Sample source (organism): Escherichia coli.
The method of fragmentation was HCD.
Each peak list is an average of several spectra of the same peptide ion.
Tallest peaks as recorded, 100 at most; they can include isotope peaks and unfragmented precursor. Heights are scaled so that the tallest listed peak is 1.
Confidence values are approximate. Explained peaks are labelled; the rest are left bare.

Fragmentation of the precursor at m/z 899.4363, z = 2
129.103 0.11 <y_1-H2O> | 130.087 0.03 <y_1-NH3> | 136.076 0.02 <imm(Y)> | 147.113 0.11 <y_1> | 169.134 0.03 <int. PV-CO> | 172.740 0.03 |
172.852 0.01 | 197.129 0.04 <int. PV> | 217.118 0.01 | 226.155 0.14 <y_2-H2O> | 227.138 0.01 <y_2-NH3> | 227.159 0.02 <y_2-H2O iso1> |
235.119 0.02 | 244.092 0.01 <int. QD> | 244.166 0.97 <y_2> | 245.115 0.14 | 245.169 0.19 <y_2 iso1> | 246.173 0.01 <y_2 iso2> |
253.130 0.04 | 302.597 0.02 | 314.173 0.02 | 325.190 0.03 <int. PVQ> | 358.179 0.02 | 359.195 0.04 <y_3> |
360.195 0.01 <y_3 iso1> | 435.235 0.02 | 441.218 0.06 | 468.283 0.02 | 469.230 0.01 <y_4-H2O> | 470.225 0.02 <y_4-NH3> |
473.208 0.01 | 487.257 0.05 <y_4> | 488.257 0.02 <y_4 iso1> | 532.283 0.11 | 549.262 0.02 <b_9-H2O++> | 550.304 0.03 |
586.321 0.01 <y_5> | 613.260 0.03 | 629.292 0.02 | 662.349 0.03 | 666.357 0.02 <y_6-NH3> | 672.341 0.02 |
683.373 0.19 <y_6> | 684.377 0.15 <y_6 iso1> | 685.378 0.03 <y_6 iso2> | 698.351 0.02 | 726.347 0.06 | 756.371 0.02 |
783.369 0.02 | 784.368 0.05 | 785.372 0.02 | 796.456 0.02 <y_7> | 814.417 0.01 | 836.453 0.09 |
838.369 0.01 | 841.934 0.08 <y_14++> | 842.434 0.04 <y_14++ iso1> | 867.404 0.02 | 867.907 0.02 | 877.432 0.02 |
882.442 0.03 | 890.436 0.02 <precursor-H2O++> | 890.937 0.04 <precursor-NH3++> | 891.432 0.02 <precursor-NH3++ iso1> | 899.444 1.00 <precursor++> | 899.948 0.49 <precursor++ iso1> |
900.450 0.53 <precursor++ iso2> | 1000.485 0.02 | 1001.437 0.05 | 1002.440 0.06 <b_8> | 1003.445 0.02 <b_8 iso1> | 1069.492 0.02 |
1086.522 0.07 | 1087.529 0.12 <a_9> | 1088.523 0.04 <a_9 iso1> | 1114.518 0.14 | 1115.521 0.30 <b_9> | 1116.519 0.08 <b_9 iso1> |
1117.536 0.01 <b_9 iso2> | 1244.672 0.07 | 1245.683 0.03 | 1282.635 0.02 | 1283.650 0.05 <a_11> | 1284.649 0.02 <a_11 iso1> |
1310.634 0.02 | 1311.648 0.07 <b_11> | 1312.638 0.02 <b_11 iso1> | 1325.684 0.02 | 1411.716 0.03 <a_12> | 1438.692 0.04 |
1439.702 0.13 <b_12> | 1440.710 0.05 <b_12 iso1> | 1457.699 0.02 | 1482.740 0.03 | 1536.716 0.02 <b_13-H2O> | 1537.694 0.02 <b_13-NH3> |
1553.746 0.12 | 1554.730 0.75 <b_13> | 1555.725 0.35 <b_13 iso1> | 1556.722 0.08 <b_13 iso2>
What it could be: {"DSN[+0.9840]RYTTYIPVQDPK": "99%"}
PTMs: deamidation on N3 | Intensity explained: 80% | Source protein: ATP-dependent zinc metalloprotease FtsH (ftsH, P0AAI3) | Location: 62-76 | Order not shown by the fragments: S2-Y8